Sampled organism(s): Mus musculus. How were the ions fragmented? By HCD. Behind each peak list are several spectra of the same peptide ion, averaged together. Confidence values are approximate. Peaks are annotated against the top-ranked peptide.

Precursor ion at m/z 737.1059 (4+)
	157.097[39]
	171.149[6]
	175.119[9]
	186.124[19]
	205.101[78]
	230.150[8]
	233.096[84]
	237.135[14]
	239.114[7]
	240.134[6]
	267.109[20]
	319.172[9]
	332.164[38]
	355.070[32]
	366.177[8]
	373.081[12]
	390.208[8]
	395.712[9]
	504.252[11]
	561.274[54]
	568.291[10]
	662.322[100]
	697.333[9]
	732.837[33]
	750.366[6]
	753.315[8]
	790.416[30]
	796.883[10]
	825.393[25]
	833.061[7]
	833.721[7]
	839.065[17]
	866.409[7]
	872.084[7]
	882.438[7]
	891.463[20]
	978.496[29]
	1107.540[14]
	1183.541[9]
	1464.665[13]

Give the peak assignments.
| m/z | ion |
|---|---|
| 175.119 | y1 |
| 319.172 | y3 |
| 390.208 | y4 |
| 504.252 | y5 |
| 561.274 | y6 |
| 662.322 | y7 |
| 790.416 | y8 |
| 395.712 | y8 2+ |
| 891.463 | y9 |
| 978.496 | y10 |
| 1107.540 | y11 |
| 1464.665 | y15 |
| 732.837 | y15 2+ |
| 796.883 | y16 2+ |
| 825.393 | y17 2+ |
| 750.366 | y22 3+ |
| 839.065 | y24 3+ |
| 872.084 | y25 3+ |
| 233.096 | b2 |
| 332.164 | b3 |
| 568.291 | b5 |
| 697.333 | b6 |
| 1183.541 | b10 |
| 205.101 | a2 |
| 186.124 | internal-GK |
| 230.150 | internal-TK |
| 237.135 | internal-VH |
| 239.114 | internal-HE-CO |
| 267.109 | internal-HE |
| 366.177 | internal-VHE |

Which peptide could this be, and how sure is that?
- TMVVHEKQDDLGKGGNEESTKTGNAGSR (prob. 0.99)

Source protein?
Superoxide dismutase [Cu-Zn] (Sod1, P08228), residues 117 to 144.

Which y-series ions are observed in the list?
y1, y3, y4, y5, y6, y7, y8, y9, y10, y11, y15, y16, y17, y22, y24 and y25.

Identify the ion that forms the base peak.
At m/z 662.322 the ion is y7, which denotes the last 7 residues (TGNAGSR), charge 1+.